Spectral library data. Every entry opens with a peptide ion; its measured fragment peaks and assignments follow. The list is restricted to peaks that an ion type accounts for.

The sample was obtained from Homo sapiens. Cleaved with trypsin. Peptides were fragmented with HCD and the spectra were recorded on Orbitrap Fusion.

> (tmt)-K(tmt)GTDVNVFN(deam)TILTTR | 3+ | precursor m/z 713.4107
120.080 12 imm. F
175.119 16 y1
215.138 4 internal-TI
230.169 13 tag ion
259.139 5 y2-17
360.185 5 y3-17
377.212 5 y3
430.764 100 b4(2+)
480.297 17 b5(2+)
490.295 5 y4
537.319 77 b6(2+)
586.853 24 b7(2+)
603.383 7 y5
660.393 12 b8(2+)
704.426 54 y6
707.742 5 precursor-17(3+)
717.903 12 b9(2+)
759.420 6 b10-18(2+)
768.426 8 b10(2+)
802.438 5 y7-17
819.454 30 y7
860.523 10 b4
966.522 26 y8
1065.593 6 y9
1073.629 10 b6
1179.640 6 y10
1278.703 7 y11
Estimated confidence: 99%

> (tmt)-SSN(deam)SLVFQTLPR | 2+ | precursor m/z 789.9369
120.080 21 imm. F
158.092 12 y1-17
175.118 53 y1
230.170 100 tag ion
255.145 22 y2-17
272.171 13 y2
289.206 8 a1
317.201 13 b1
519.260 50 b3
719.374 16 b5
818.440 28 b6
965.510 10 b7
1060.613 63 y9
1175.639 8 y10
Estimated confidence: 99%

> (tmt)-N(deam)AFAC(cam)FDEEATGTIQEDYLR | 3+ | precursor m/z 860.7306
120.080 100 imm. F
133.042 35 imm. C(cam)
136.075 22 imm. Y
175.118 44 y1
230.169 47 tag ion
241.080 10 internal-EE-18
245.076 30 internal-DE
259.092 12 internal-EE
263.103 21 internal-FD
288.202 11 y2
345.196 12 b1
416.232 28 b2
423.131 19 internal-C(cam)FD
451.265 37 y3
535.306 10 a3
563.300 60 b3
566.290 19 y4
634.338 100 b4
695.332 16 y5
766.377 23 a5
794.368 74 b5
806.370 11 y6-17
823.393 39 y6
936.474 21 y7
941.440 19 b6
1037.520 16 y8
1056.464 50 b7
1094.541 40 y9
1185.503 20 b8
1195.595 30 y10
1248.612 10 y11-18
1266.625 14 y11
1314.544 12 b9
Estimated confidence: 99%

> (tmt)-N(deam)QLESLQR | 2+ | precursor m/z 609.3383
158.092 16 y1-17
175.118 88 y1
230.170 83 tag ion
242.149 9 internal-QL
286.151 14 y2-17
345.196 100 b1
473.256 19 b2
503.290 20 y4
586.334 22 b3
687.381 8 a4
715.389 22 b4
745.406 13 y6
802.411 28 b5
855.469 12 y7-18
856.453 12 y7-17
873.476 77 y7
Estimated confidence: 99%